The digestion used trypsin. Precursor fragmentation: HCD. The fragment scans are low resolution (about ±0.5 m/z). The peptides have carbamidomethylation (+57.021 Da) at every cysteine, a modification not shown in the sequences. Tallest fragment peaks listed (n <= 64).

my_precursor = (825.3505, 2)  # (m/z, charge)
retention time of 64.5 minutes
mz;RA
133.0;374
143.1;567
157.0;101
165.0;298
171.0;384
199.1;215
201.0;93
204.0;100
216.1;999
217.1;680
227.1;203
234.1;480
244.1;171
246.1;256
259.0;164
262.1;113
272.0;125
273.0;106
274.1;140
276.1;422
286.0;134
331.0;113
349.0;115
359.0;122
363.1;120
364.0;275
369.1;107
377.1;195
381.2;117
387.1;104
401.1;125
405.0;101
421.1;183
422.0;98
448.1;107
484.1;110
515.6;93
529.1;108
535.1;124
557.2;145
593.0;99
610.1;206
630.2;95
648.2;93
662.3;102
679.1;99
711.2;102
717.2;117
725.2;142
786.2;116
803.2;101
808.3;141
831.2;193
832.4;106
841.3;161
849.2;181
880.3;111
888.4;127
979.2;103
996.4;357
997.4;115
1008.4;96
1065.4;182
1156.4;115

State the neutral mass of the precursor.
First m/z − 1.00728, then × 2: 1648.686 Da.

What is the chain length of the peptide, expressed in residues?
14 residues long.

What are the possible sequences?
- AVTDCTSNFCLFQS (prob. 0.99)

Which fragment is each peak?
143.1: a2
171.0: b2
216.1: y2-H2O
234.1: y2
244.1: a3
272.0: b3
359.0: a4
363.1: y3-H2O
364.0: y3-NH3
369.1: b4-H2O
381.2: y3
387.1: b4
529.1: b5-H2O
630.2: b6-H2O
648.2: b6
717.2: b7-H2O
831.2: b8-H2O
832.4: b8-H2O isotope
849.2: b8
996.4: b9
997.4: b9 isotope
1156.4: b10

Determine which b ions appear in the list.
b2, b3, b4, b6, b8, b9 and b10.